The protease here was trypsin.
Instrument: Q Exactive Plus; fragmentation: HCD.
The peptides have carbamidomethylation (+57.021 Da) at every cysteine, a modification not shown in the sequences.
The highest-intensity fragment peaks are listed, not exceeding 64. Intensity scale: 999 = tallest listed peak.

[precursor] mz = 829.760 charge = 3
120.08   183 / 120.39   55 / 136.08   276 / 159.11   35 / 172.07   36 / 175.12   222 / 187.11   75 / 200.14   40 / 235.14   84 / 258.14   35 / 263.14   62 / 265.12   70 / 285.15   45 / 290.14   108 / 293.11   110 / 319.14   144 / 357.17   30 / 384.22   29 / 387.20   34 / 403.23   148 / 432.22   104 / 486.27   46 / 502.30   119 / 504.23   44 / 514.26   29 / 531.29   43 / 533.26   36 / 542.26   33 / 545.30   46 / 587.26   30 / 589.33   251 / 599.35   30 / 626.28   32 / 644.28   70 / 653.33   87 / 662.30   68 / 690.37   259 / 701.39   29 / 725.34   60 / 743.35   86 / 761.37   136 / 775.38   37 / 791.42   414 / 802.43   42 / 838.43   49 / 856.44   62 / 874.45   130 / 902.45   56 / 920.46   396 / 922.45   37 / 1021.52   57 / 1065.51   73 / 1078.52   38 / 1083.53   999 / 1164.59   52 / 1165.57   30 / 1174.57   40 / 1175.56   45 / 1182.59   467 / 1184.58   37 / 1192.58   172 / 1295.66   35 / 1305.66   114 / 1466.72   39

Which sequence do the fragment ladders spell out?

The precursor at m/z 829.760, charge 3+, has a neutral mass of 2486.258 Da.

The y series goes from the C-terminus, and its starting value is water plus a proton (19.018):
y1 175.12: +156.10 = R
y2 290.14: +115.02 = D
y3 403.23: +113.09 = L/I
y4 502.30: +99.07 = V
y5 589.33: +87.03 = S
y6 690.37: +101.04 = T
y7 791.42: +101.05 = T
y8 920.46: +129.04 = E
y9 1083.53: +163.07 = Y
y10 1182.59: +99.06 = V
How far from the last y ion to MH+? 1304.68 = residues left unassigned

b ions, from the N-terminus, starting at a proton (1.007):
b2 187.11: +186.10 = perhaps S + V (order unknown)
b? 504.23: +317.12 = perhaps M + W (order unknown)
b? 662.30: +158.07 = perhaps A + S, or G + T (order unknown)
b? 761.37: +99.07 = V
b? 874.45: +113.08 = L/I
b? 1021.52: +147.07 = F
b? 1192.58: +171.06 = perhaps G + N (order unknown)
b? 1305.66: +113.08 = L/I

Partial sequence: (186.10 Da)(317.12 Da)(158.07 Da)VLF(171.06 Da)LVYETTSVLDR. Leu and Ile weigh the same, so both are written L.

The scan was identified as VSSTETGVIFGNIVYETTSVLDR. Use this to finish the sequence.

186.10 Da is VS, whose residues add up to 186.100.
317.12 Da is STE, whose residues add up to 317.122.
158.07 Da is TG, whose residues add up to 158.069.
171.06 Da is GN, whose residues add up to 171.064.
Whole peptide: calculated 2486.254 Da, measured 2486.258.

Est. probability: 0.99
Marked peaks: {"y1 +R": 175.12, "y2 +D": 290.14, "y3 +L": 403.23, "y4 +V": 502.30, "y5 +S": 589.33, "y6 +T": 690.37, "y7 +T": 791.42, "y8 +E": 920.46, "y9 +Y": 1083.53, "y9++": 542.26, "y10 +V": 1182.59, "b2 +VS": 187.11, "b5 +STE": 504.23, "b7 +TG": 662.30, "b8 +V": 761.37, "b9 +I": 874.45, "b10 +F": 1021.52, "b12 +GN": 1192.58, "b13 +I": 1305.66, "y8-H2O": 902.45, "y9-H2O": 1065.51, "y9-H2O++": 533.26, "y10-H2O": 1164.59, "y10-NH3": 1165.57, "b4-H2O": 357.17, "b6-H2O": 587.26, "b8-H2O": 743.35, "b9-H2O": 856.44, "b12-H2O": 1174.57, "a2": 159.11, "internal-GN": 172.07, "internal-VY-CO": 235.14, "internal-TGV": 258.14, "internal-VY": 263.14, "internal-YE-CO": 265.12, "internal-GNI": 285.15, "internal-YE": 293.11, "internal-FGN": 319.14, "internal-GNIV": 384.22, "internal-IFGN": 432.22, "imm. F": 120.08, "imm. Y": 136.08}